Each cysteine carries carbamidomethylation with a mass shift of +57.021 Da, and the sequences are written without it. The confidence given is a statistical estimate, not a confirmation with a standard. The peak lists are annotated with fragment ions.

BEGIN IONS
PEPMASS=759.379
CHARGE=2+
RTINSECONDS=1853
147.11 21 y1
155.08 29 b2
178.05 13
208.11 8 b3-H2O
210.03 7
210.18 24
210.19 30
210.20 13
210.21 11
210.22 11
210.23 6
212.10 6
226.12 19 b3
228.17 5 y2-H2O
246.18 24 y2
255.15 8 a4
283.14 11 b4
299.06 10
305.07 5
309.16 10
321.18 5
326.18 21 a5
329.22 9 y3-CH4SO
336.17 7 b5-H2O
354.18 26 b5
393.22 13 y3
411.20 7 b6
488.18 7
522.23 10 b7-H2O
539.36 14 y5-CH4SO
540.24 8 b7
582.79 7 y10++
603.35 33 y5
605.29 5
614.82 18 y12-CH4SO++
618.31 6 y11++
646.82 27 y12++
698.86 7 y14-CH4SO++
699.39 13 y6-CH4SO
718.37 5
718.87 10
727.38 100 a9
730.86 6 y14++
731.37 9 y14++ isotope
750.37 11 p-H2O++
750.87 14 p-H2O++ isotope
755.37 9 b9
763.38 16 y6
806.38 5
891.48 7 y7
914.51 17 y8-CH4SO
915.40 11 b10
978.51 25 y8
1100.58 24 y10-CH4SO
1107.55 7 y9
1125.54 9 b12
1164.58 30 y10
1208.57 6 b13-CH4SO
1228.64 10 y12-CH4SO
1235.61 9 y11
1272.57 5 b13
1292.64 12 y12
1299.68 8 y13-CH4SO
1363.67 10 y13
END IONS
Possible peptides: {"GPAGAGESKCPLM[+15.9949]VK": "99%"}
Modifications: oxidation on M13; Share of listed intensity explained: 79%; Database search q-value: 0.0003; Protein match: Transthyretin (Ttr, P07309); Protein positions: 21-35; Protein's organism: Mus musculus; Measured neutral mass: 1516.743 Da; Stretches of unproven order: P11-L12

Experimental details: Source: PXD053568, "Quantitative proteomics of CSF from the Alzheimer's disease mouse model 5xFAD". Source species: Mus musculus. Conditions of this sample: material: cerebrospinal fluid. enzyme=trypsin. Instrument: Q Exactive HF; fragmentation: HCD.